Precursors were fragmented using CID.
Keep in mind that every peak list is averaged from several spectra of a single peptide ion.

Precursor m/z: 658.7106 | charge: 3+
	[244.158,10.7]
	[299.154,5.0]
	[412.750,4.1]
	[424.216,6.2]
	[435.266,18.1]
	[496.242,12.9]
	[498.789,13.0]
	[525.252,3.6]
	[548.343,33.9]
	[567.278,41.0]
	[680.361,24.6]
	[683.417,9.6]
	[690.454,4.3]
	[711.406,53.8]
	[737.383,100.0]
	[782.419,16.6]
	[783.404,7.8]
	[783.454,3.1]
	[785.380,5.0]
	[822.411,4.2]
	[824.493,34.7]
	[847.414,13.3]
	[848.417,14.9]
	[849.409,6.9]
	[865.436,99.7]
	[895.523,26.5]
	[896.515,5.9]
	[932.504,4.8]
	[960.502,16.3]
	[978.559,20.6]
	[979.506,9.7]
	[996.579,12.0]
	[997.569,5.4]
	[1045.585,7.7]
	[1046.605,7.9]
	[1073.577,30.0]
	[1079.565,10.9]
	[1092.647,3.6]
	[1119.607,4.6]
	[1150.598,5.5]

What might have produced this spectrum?
1) HLALLYLATIQGIAYGTR, 99%

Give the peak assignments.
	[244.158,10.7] ?
	[299.154,5.0] ?
	[412.750,4.1] b7++
	[424.216,6.2] y8-H2O++
	[435.266,18.1] b4
	[496.242,12.9] y4
	[498.789,13.0] b9++
	[525.252,3.6] ?
	[548.343,33.9] b5
	[567.278,41.0] y5
	[680.361,24.6] y6
	[683.417,9.6] a6
	[690.454,4.3] ?
	[711.406,53.8] b6
	[737.383,100.0] y7
	[782.419,16.6] ?
	[783.404,7.8] ?
	[783.454,3.1] ?
	[785.380,5.0] ?
	[822.411,4.2] ?
	[824.493,34.7] b7
	[847.414,13.3] ?
	[848.417,14.9] y8-NH3
	[849.409,6.9] y8-NH3 13C
	[865.436,99.7] y8
	[895.523,26.5] b8
	[896.515,5.9] b8 13C
	[932.504,4.8] ?
	[960.502,16.3] y9-H2O
	[978.559,20.6] ?
	[979.506,9.7] ?
	[996.579,12.0] b9
	[997.569,5.4] b9 13C
	[1045.585,7.7] ?
	[1046.605,7.9] ?
	[1073.577,30.0] ?
	[1079.565,10.9] y10
	[1092.647,3.6] ?
	[1119.607,4.6] ?
	[1150.598,5.5] y11

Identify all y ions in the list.
y4, y5, y6, y7, y8, y10 and y11.

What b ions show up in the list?
b4, b5, b6, b7, b8 and b9.

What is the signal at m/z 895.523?
The peak at m/z 895.523 comes from b8, that is, the first 8 residues (HLALLYLA), charge 1+.